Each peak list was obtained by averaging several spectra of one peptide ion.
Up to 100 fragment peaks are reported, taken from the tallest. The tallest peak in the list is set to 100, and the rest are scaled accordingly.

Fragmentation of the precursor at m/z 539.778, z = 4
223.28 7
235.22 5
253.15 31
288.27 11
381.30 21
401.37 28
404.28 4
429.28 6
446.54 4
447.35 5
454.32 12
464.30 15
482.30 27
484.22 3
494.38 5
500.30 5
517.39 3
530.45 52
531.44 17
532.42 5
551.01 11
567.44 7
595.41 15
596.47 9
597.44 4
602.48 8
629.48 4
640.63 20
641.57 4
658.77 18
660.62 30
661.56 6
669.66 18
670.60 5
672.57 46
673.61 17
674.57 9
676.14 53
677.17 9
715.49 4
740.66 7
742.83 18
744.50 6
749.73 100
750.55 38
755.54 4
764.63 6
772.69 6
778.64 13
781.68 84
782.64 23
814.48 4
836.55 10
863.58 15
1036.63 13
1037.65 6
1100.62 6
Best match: TQDHIFASRPPSM[+15.9949]AAEIIR, 0.99
Mods: oxidation on M13
Monoisotopic mass: 2155.0844 Da
Matched intensity: 44%
Matched peaks:
781.68  y14 2+
530.45  y4
672.57  y6 or y12 2+
660.62  b12-H2O 2+
401.37  y3
482.30  b4
669.66  b12 2+
742.83  b13 2+
531.44  y4 13C
464.30  b4-H2O
595.41  b5
778.64  b14 2+
288.27  y2
551.01  y10 2+
567.44  a5
772.69  y14-H2O 2+
1100.62  y10

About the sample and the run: Organism(s): Zea mays. These are HCD spectra. The fragment scans are low resolution (about ±0.5 m/z).